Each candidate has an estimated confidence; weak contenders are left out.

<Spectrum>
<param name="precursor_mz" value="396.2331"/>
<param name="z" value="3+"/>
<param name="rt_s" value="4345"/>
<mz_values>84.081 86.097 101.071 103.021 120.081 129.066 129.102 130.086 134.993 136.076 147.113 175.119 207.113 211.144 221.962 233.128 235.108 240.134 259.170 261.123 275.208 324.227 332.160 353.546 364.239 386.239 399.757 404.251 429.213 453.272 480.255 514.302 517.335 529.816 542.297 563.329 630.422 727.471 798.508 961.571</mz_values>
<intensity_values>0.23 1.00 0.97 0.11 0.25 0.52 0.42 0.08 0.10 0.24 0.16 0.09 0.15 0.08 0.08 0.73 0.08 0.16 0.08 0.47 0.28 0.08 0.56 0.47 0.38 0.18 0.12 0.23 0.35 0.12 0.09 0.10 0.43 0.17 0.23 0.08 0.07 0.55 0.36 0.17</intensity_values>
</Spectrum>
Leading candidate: GAPYAPLLEKK
How sure: near certain
PTMs: none | Matched intensity: 90% | Cleavages seen: 9 of 10 | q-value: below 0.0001 | From protein: Large ribosomal subunit protein uL2 (rplB, Q9HWD8) | Taxon: Pseudomonas aeruginosa | Order not fixed by the main ion series: G1-A2
Peak labels:
- K-NH3 immonium, 84.081
- L/I immonium, 86.097
- a2, 101.071
- b2, 129.066
- y1-H2O, 129.102
- y1-NH3, 130.086
- Y immonium, 136.076
- y1, 147.113
- internal YA-CO, 207.113
- internal PL, 211.144
- internal PY-CO, 233.128
- internal YA, 235.108
- y4++, 259.170
- internal PY, 261.123
- y2, 275.208
- internal PLL, 324.227
- internal APY, 332.160
- y9+++, 353.546
- y6++, 364.239
- y3-H2O, 386.239
- y7++, 399.757
- y3, 404.251
- internal PYAP, 429.213
- internal PLLE, 453.272
- y4, 517.335
- y9++, 529.816
- internal PYAPL, 542.297
- y5, 630.422
- y6, 727.471
- y7, 798.508
- y8, 961.571

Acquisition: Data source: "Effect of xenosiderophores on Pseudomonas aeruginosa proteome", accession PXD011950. Species sampled: Pseudomonas aeruginosa PAO1. Conditions of this sample: strain: PAO1; material: cell lysate; medium: iron-starvation medium. The protease used was trypsin. Instrument of acquisition: Q Exactive.